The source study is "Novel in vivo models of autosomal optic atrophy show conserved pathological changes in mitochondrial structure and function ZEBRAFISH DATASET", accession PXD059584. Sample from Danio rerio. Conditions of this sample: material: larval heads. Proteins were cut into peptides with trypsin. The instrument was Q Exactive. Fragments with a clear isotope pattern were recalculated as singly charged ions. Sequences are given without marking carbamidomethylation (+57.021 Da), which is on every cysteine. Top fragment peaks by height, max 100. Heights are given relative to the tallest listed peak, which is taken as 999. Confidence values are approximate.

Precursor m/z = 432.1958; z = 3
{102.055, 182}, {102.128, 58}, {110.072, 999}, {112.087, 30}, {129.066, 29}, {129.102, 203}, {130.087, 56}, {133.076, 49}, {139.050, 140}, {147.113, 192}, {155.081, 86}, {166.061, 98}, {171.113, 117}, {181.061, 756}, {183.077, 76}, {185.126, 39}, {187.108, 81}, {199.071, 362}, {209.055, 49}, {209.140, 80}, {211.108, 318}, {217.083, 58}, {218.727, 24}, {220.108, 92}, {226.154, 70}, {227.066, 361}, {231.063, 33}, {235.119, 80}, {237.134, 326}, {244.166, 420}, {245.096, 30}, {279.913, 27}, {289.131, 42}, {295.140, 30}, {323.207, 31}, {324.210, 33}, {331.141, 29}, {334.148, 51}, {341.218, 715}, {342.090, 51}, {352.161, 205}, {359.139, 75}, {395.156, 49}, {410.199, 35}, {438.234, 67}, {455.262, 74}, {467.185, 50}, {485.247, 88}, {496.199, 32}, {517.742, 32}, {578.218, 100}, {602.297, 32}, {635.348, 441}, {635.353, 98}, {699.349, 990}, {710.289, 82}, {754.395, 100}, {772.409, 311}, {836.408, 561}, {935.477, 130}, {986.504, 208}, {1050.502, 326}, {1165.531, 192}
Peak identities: y1 +K = 147.113; y2 +P = 244.166; y3 +P = 341.218; y3++ = 171.113; y4 +N = 455.262; y5 +M(ox) = 602.297; y6 +P = 699.349; y7 +H = 836.408; y8 +V = 935.477; y9 +D = 1050.502; y10 +D = 1165.531; y1-H2O = 129.102; y1-NH3 = 130.087; y2-H2O = 226.154; y3-H2O = 323.207; y4-NH3 = 438.234; y6-CH4SO = 635.353; y7-CH4SO = 772.409; y7-NH3++ = 410.199; y9-CH4SO = 986.504; b2-H2O = 227.066; b3-H2O = 342.090; b5-H2O = 578.218; a1 = 102.055; a2 = 217.083; int VH-CO = 209.140; int DD = 231.063; int HP = 235.119; int VH = 237.134; int PM(ox) = 245.096; int DVH = 352.161; int PM(ox)N = 359.139; int DDVH = 467.185; int HPM(ox)N = 496.199; immonium H = 110.072
Possible sequences:
1) EDDVHPM(ox)NPPK (99%)
Modifications: oxidation on M7
Theoretical neutral mass: 1293.5660 Da
Explained intensity: 69%
Bonds covered: 10 of 10
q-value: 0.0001
Neutral mass: 1293.566 Da